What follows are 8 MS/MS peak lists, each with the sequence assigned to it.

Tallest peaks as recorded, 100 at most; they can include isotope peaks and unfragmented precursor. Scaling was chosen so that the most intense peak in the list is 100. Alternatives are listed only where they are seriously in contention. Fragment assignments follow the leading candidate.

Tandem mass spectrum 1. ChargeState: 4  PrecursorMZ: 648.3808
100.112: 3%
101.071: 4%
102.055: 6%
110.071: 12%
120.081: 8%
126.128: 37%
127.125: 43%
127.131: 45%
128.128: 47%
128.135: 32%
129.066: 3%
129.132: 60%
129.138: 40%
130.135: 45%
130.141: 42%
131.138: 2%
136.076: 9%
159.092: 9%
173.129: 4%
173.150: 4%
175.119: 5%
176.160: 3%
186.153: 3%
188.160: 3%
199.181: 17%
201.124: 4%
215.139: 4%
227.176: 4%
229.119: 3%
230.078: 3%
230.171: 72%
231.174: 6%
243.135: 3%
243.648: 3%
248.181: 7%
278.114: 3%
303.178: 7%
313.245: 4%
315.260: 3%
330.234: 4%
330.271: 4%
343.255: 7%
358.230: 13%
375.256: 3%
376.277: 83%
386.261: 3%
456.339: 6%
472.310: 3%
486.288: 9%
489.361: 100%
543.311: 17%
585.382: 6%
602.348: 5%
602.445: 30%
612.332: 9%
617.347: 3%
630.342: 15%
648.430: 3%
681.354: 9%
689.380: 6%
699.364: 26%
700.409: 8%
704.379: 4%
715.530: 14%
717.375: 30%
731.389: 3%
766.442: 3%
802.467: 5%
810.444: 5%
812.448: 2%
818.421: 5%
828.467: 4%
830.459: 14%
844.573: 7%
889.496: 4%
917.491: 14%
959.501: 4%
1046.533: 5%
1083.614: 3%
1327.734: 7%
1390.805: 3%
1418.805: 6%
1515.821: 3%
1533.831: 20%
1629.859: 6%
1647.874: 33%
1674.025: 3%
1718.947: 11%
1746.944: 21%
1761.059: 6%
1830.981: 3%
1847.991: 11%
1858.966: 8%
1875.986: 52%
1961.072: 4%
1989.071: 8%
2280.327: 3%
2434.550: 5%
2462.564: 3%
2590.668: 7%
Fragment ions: 376.277 y1 | 489.361 y2 | 602.445 y3 | 715.530 y4 | 844.573 y5 | 1674.025 y11 | 1761.059 y12 | 358.230 b1 | 486.288 b2 | 543.311 b3 | 630.342 b4 | 717.375 b5 | 830.459 b6 | 917.491 b7 | 1418.805 b10 | 1533.831 b11 | 1647.874 b12 | 1746.944 b13 | 1875.986 b14 | 1989.071 b15 | 612.332 b4-H2O | 699.364 b5-H2O | 812.448 b6-H2O | 1515.821 b11-H2O | 1629.859 b12-H2O | 1858.966 b14-NH3 | 330.234 a1 | 602.348 a4 | 689.380 a5 | 802.467 a6 | 889.496 a7 | 1390.805 a10 | 1718.947 a13 | 1847.991 a14 | 1961.072 a15 | 173.129 int. SL-CO | 199.181 int. LI-CO | 201.124 int. SL | 215.139 int. EL-CO | 227.176 int. LI | 229.119 int. VE | 230.078 int. DN | 243.135 int. EL | 617.347 int. GSK[TMT6plex]D | 101.071 immonium Q | 102.055 immonium E | 230.171 tag ion | 126.128 reporter | 127.125 reporter | 127.131 reporter | 128.128 reporter | 128.135 reporter | 129.132 reporter | 129.138 reporter | 130.135 reporter | 130.141 reporter | 131.138 reporter | 231.174 tag ion iso1
Assignment: [TMT6plex]-QQGSSLSGSK[TMT6plex]DNVELILK[TMT6plex]
Confidence: confident, 99%
Error: -0.2 ppm | Protein: ARF GTPase-activating protein GIT2 (GIT2, Q14161) | Residues: 357-374

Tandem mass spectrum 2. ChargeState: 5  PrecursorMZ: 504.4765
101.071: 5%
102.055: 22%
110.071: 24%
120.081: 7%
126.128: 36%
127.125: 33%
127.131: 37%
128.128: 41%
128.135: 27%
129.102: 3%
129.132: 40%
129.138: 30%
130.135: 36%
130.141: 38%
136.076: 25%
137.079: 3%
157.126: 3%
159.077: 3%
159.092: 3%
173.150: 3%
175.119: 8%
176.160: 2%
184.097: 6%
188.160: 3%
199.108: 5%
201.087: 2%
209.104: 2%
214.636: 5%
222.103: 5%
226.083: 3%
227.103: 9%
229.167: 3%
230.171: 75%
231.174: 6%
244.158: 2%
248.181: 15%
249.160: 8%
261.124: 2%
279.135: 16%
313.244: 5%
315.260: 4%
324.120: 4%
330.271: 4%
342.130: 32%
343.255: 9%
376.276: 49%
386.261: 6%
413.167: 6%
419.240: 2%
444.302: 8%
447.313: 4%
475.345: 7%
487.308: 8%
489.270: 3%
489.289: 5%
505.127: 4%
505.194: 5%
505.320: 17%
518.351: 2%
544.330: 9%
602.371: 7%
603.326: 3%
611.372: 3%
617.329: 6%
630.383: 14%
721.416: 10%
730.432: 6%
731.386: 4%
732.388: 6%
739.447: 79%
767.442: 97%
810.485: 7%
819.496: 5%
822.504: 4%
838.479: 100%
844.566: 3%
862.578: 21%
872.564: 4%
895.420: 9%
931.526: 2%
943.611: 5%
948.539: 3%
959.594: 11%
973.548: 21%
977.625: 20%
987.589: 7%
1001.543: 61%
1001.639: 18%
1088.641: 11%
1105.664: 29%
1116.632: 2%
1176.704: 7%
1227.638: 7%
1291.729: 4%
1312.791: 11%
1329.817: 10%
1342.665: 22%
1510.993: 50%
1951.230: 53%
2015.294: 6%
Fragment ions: 376.276 y1 | 862.578 y3 | 1105.664 y5 | 1176.704 y6 | 1291.729 y7 | 343.255 b1 | 444.302 b2 | 630.383 b3 | 767.442 b4 | 838.479 b5 | 1001.543 b6 | 1227.638 b8 | 1342.665 b9 | 487.308 y2-H2O | 244.158 y2-H2O++ | 844.566 y3-H2O | 959.594 y4-NH3 | 1088.641 y5-NH3 | 544.330 y5-H2O++ | 315.260 a1 | 739.447 a4 | 810.485 a5 | 973.548 a6 | 199.108 int. PE-CO | 201.087 int. AE | 209.104 int. HA | 227.103 int. PE | 261.124 int. YP | 324.120 int. PED-H2O | 342.130 int. PED | 413.167 int. PEDA | 505.194 int. YPED | 102.055 immonium E | 110.071 immonium H | 136.076 immonium Y | 159.092 immonium W | 230.171 tag ion | 126.128 reporter | 127.125 reporter | 127.131 reporter | 128.128 reporter | 128.135 reporter | 129.132 reporter | 129.138 reporter | 130.135 reporter | 130.141 reporter | 137.079 immonium Y iso1 | 231.174 tag ion iso1
Assignment: [TMT6plex]-LTWHAYPEDAENK[TMT6plex]EK[TMT6plex]
Confidence: confident, 99%
Error: -0.4 ppm | Protein: Chromobox protein homolog 5 (CBX5, P45973) | Residues: 172-186

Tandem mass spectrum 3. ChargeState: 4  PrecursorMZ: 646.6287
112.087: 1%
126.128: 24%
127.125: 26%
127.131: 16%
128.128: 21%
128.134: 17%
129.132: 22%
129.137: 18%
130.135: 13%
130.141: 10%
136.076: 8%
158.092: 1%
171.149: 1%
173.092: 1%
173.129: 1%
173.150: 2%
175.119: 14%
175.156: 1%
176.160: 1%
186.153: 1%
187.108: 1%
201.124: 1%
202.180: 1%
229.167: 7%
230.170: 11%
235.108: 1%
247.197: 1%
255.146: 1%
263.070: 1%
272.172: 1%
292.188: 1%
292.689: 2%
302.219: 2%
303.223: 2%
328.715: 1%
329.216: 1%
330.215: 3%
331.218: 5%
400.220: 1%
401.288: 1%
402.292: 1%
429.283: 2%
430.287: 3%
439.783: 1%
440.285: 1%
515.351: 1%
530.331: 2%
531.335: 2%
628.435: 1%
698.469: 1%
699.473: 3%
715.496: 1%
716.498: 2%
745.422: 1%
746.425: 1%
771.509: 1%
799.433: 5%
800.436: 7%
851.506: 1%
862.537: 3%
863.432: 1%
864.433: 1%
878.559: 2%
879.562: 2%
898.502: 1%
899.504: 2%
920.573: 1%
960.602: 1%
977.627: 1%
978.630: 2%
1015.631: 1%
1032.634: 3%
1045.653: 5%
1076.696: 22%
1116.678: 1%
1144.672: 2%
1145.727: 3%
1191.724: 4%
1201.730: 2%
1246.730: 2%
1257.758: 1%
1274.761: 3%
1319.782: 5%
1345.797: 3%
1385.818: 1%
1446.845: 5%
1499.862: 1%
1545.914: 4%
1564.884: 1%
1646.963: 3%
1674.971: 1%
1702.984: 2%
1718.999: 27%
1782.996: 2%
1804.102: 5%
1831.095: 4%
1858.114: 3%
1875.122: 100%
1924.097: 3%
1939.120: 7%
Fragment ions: 175.119 y1 | 272.172 y2 | 1015.631 b6 | 1144.672 b7 | 1257.758 b8 | 1385.818 b9 | 1499.862 b10 | 158.092 y1-NH3 | 255.146 y2-NH3 | 1116.678 a7 | 112.087 immonium R-NH3 | 230.170 tag ion | 126.128 reporter | 127.125 reporter | 127.131 reporter | 128.128 reporter | 128.134 reporter | 129.132 reporter | 129.137 reporter | 130.135 reporter | 130.141 reporter
Assignment: [TMT6plex]-GGK[TMT6plex]TVNELQNLTSAEVIVPR
Confidence: fairly confident, 90%
Error: +2.3 ppm | Protein: Insulin-like growth factor 2 mRNA-binding protein 2 (IGF2BP2, Q9Y6M1) | Residues: 528-547

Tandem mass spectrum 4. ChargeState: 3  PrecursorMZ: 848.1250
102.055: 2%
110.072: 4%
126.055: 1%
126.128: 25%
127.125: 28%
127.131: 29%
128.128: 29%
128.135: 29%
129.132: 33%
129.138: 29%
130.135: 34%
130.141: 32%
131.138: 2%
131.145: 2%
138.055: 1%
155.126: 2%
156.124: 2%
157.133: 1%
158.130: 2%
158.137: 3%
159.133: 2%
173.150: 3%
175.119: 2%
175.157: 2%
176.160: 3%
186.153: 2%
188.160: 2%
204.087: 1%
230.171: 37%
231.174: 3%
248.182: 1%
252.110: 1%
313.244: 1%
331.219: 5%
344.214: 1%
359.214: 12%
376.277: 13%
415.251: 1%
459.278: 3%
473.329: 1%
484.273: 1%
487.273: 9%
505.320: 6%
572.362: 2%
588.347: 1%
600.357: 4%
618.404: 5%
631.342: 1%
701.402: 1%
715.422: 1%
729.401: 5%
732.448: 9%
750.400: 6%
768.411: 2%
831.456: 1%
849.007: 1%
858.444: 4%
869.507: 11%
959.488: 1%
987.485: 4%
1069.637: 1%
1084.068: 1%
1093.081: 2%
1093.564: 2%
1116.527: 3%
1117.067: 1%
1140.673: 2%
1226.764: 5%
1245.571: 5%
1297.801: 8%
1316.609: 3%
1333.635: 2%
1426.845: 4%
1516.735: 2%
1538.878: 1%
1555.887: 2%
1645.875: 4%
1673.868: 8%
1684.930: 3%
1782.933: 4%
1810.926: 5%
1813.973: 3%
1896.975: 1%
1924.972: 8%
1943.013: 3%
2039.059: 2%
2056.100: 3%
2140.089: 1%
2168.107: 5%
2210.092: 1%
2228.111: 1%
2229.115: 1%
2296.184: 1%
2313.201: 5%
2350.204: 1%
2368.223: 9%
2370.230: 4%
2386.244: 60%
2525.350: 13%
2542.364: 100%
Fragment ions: 376.277 y1 | 505.320 y2 | 618.404 y3 | 732.448 y4 | 869.507 y5 | 1226.764 y6 | 1297.801 y7 | 1426.845 y8 | 1555.887 y9 | 1684.930 y10 | 1813.973 y11 | 1943.013 y12 | 2056.100 y13 | 359.214 b1 | 487.273 b2 | 600.357 b3 | 729.401 b4 | 858.444 b5 | 987.485 b6 | 1116.527 b7 | 1245.571 b8 | 1316.609 b9 | 1673.868 b10 | 1810.926 b11 | 1924.972 b12 | 715.422 y4-NH3 | 2039.059 y13-NH3 | 331.219 a1 | 459.278 a2 | 572.362 a3 | 701.402 a4 | 959.488 a6 | 1645.875 a10 | 1782.933 a11 | 1896.975 a12 | 2542.364 parent | 102.055 immonium E | 110.072 immonium H | 230.171 tag ion | 126.128 reporter | 127.125 reporter | 127.131 reporter | 128.128 reporter | 128.135 reporter | 129.132 reporter | 129.138 reporter | 130.135 reporter | 130.141 reporter | 131.138 reporter | 131.145 reporter | 231.174 tag ion iso1
Assignment: [TMT6plex]-EQLEEEEEAK[TMT6plex]HNLEK[TMT6plex]
Confidence: confident, 99%
Error: +0.0 ppm | Protein: Myosin-9 (MYH9, P35579) | Residues: 1343-1357

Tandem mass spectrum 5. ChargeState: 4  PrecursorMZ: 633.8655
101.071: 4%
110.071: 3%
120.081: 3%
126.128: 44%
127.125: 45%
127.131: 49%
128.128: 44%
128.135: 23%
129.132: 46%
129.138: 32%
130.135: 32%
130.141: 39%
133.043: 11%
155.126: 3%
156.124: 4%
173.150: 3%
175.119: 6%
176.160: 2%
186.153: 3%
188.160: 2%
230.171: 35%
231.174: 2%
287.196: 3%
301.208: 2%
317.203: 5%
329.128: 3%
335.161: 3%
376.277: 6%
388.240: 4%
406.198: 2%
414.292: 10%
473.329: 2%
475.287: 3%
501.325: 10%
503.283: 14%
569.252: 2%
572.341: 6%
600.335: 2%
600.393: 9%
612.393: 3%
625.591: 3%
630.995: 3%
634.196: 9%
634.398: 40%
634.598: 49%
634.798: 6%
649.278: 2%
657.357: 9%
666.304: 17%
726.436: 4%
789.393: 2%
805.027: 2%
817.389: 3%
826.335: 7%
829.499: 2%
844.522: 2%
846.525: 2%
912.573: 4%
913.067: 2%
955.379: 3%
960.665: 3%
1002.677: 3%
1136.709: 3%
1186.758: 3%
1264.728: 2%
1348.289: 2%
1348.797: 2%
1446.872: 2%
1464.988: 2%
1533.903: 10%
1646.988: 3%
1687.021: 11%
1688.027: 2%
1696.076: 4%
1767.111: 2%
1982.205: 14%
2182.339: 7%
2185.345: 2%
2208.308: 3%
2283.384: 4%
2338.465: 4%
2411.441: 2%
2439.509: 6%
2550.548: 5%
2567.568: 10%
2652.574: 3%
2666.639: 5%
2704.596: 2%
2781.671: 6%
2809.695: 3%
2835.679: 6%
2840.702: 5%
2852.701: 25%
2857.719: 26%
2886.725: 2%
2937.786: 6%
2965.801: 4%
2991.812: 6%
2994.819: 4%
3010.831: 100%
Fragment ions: 175.119 y1 | 960.665 y4 | 1446.872 y8 | 1533.903 y9 | 1646.988 y10 | 301.208 b1 | 414.292 b2 | 612.393 b4 | 726.436 b5 | 133.043 immonium C(cam) | 230.171 tag ion | 126.128 reporter | 127.125 reporter | 127.131 reporter | 128.128 reporter | 128.135 reporter | 129.132 reporter | 129.138 reporter | 130.135 reporter | 130.141 reporter | 231.174 tag ion iso1
Assignment: [TMT6plex]-ALPTNC[Carbamidomethyl]LSEEEVAK[TMT6plex]K[TMT6plex]R
Confidence: fairly confident, 90%
Error: -0.8 ppm | Protein: Ataxin-7-like protein 2 (ATXN7L2, Q5T6C5) | Residues: 657-672

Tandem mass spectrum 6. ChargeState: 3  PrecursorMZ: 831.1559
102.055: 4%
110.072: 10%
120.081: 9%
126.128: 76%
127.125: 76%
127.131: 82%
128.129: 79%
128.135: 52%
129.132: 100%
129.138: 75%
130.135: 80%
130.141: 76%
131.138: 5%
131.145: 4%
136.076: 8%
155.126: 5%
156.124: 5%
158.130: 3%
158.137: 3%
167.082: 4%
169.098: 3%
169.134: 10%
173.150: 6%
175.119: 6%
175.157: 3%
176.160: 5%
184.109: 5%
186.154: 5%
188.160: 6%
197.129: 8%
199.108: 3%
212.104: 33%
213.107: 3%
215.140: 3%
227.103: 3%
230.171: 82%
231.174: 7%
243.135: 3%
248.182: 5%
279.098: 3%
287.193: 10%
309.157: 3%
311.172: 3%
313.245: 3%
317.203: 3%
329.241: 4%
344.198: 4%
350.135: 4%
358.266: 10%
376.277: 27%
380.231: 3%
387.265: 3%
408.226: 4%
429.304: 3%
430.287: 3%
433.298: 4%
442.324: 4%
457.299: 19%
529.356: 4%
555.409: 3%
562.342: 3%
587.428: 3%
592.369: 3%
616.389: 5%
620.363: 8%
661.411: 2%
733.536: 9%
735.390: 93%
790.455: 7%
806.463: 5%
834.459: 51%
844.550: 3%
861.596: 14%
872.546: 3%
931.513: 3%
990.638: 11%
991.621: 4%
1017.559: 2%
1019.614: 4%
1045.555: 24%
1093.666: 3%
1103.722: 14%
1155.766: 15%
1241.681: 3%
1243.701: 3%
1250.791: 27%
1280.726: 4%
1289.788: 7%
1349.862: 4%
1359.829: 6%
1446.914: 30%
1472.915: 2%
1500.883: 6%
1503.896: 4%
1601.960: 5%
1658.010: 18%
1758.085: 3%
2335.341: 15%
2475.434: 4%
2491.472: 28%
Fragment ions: 376.277 y1 | 733.536 y2 | 861.596 y3 | 990.638 y4 | 1103.722 y5 | 1250.791 y6 | 1349.862 y7 | 1446.914 y8 | 1658.010 y10 | 287.193 b1 | 457.299 b3 | 620.363 b4 | 735.390 b5 | 834.459 b6 | 931.513 b7 | 1045.555 b8 | 1241.681 b10 | 358.266 a2 | 429.304 a3 | 592.369 a4 | 806.463 a6 | 1017.559 a8 | 2491.472 parent | 169.134 int. VP-CO | 184.109 int. PN-CO | 197.129 int. VP | 212.104 int. PN | 215.140 int. LE-CO | 243.135 int. LE | 279.098 int. YD | 309.157 int. PNP | 311.172 int. VPN | 344.198 int. PVF | 350.135 int. AYD | 408.226 int. VPNP | 102.055 immonium E | 120.081 immonium F | 136.076 immonium Y | 230.171 tag ion | 126.128 reporter | 127.125 reporter | 127.131 reporter | 128.129 reporter | 128.135 reporter | 129.132 reporter | 129.138 reporter | 130.135 reporter | 130.141 reporter | 131.138 reporter | 131.145 reporter | 213.107 int. PN iso1 | 231.174 tag ion iso1
Assignment: [TMT6plex]-GVAYDVPNPVFLEQK[TMT6plex]K[TMT6plex]
Confidence: confident, 99%
Error: +0.2 ppm | Protein: Lanosterol 14-alpha demethylase (CYP51A1, Q16850) | Residues: 148-163

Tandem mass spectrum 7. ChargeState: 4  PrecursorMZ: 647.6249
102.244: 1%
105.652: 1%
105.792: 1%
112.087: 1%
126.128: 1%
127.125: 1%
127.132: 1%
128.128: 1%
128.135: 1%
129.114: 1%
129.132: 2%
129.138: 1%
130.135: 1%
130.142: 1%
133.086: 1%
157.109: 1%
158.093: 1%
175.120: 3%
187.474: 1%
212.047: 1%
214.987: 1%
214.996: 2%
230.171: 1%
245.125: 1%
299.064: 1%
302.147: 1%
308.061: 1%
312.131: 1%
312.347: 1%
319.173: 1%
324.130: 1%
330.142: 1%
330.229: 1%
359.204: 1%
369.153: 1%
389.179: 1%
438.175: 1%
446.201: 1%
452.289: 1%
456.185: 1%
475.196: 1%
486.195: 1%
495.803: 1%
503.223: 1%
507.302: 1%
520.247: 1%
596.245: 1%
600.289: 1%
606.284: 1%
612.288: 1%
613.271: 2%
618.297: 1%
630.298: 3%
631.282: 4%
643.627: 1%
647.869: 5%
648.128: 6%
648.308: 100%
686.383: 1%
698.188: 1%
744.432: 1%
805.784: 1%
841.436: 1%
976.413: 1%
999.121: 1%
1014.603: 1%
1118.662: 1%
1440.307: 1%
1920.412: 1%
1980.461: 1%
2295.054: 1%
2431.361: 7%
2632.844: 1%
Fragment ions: 175.120 y1 | 359.204 y3 | 507.302 y7++ | 452.289 b5++ | 495.803 b6++ | 1118.662 b7 | 157.109 y1-H2O | 158.093 y1-NH3 | 112.087 immonium R-NH3 | 129.114 immonium R | 230.171 tag ion | 126.128 reporter | 127.125 reporter | 127.132 reporter | 128.128 reporter | 128.135 reporter | 129.132 reporter | 129.138 reporter | 130.135 reporter | 130.142 reporter
Assignment: [TMT6plex]-ASGK[TMT6plex]TSQVGAASAPAK[TMT6plex]ESPR
Confidence: fairly confident, 90%
Error: +0.3 ppm | Protein: Treacle protein (TCOF1, Q13428) | Residues: 364-383

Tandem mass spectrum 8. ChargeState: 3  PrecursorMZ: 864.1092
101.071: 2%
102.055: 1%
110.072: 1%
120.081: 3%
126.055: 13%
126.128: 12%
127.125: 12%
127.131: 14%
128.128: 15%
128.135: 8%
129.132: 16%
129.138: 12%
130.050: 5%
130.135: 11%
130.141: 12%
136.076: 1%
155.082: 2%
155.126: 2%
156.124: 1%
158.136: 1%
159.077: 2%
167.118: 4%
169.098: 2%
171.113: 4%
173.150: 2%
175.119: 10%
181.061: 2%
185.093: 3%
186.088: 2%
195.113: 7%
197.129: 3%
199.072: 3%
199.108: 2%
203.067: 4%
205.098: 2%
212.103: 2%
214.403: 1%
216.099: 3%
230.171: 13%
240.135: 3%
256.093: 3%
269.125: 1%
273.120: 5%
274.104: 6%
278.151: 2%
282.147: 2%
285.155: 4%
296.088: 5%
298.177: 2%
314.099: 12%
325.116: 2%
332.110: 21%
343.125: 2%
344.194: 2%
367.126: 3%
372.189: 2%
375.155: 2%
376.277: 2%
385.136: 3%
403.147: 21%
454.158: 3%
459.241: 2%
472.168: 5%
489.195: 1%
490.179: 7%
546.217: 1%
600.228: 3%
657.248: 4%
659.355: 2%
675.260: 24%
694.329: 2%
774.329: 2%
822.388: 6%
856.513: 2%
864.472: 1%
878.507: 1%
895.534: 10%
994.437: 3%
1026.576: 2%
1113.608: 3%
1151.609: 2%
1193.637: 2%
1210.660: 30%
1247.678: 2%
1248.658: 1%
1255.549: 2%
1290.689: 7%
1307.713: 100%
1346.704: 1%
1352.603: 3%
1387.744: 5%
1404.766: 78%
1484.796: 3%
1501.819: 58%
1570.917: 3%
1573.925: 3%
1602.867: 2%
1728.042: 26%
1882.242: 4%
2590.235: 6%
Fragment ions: 175.119 y1 | 895.534 y5 | 1026.576 y6 | 1113.608 y7 | 1210.660 y8 | 1307.713 y9 | 1404.766 y10 | 1501.819 y11 | 1602.867 y12 | 332.110 b3 | 403.147 b4 | 490.179 b5 | 675.260 b7 | 774.329 b8 | 878.507 y5-NH3 | 1193.637 y8-NH3 | 1290.689 y9-NH3 | 1387.744 y10-NH3 | 1484.796 y11-NH3 | 199.072 b2-H2O | 314.099 b3-H2O | 385.136 b4-H2O | 472.168 b5-H2O | 600.228 b6-H2O | 657.248 b7-H2O | 102.055 a1 | 375.155 a4 | 159.077 int. AS | 167.118 int. PP-CO | 171.113 int. TP-CO | 185.093 int. PS | 186.088 int. QG | 195.113 int. PP | 199.108 int. TP | 203.067 int. SD | 216.099 int. SQ | 256.093 int. SDA-H2O | 273.120 int. SQG | 274.104 int. SDA | 282.147 int. PPS | 285.155 int. QGV | 372.189 int. SQGV | 101.071 immonium Q | 110.072 immonium H | 230.171 tag ion | 126.128 reporter | 127.125 reporter | 127.131 reporter | 128.128 reporter | 128.135 reporter | 129.132 reporter | 129.138 reporter | 130.135 reporter | 130.141 reporter
Assignment: [Acetyl]-SSDASQGVITTPPPPSMPHK[TMT6plex]ER
Confidence: confident, 99%
Error: -0.1 ppm | Protein: Gamma-adducin (ADD3, Q9UEY8) | Residues: 2-23

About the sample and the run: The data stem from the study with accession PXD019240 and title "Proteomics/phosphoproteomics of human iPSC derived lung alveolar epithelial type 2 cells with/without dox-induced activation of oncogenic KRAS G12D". The sample was obtained from Homo sapiens. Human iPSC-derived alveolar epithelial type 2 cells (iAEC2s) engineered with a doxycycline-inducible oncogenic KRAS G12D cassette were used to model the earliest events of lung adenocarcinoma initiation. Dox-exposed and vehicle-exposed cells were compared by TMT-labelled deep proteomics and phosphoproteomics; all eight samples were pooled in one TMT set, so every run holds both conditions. Tryptic digestion, TMT 10-plex labelling of eight samples, pooling, basic reversed-phase HPLC into 12 fractions; each fraction analysed directly for proteome and after phosphopeptide enrichment; HCD on Q Exactive HF-X; MaxQuant/Andromeda peak lists. The protein sample was treated with trypsin for digestion. Tandem mass spectra were obtained on Q Exactive HF-X. The peak lists were processed by MaxQuant, which moves fragments of known charge to their 1+ m/z.